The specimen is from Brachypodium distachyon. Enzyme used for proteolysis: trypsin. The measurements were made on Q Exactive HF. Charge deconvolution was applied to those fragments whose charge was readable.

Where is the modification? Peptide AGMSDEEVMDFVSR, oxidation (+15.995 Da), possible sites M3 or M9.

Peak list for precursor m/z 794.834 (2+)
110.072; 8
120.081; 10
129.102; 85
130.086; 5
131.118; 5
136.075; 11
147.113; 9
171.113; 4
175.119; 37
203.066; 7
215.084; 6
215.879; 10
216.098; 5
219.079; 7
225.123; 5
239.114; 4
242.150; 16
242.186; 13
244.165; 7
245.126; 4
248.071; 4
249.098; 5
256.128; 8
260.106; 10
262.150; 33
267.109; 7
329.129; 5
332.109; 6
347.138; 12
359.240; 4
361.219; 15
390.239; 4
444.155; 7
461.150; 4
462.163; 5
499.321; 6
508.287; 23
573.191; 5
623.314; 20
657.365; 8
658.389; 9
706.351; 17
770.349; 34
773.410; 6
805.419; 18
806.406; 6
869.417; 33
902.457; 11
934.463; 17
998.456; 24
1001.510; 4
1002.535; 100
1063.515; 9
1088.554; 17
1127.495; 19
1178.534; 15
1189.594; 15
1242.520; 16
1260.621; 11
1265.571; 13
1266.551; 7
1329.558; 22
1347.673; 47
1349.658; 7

The evidence from y6 at 770.349, y7 at 869.417 and y8 at 998.456 fits M9 and not M3. Site: M9. Peptide: AGMSDEEVM(ox)DFVSR.

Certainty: 99%
Explained peaks:
Imm-F: 120.081
y1: 175.119
y2-17: 245.126
b3: 260.106
y2: 262.150
b4-18: 329.129
internal SDE: 332.109
b4: 347.138
y3: 361.219
b5-18: 444.155
internal SDEE: 461.150
b5: 462.163
y4: 508.287
b6-18: 573.191
y5: 623.314
y6-64: 706.351
y6: 770.349
y7-64: 805.419
y7: 869.417
y8-64: 934.463
y8: 998.456
y9: 1127.495
y10-64: 1178.534
y10: 1242.520
y11-64: 1265.571
y11: 1329.558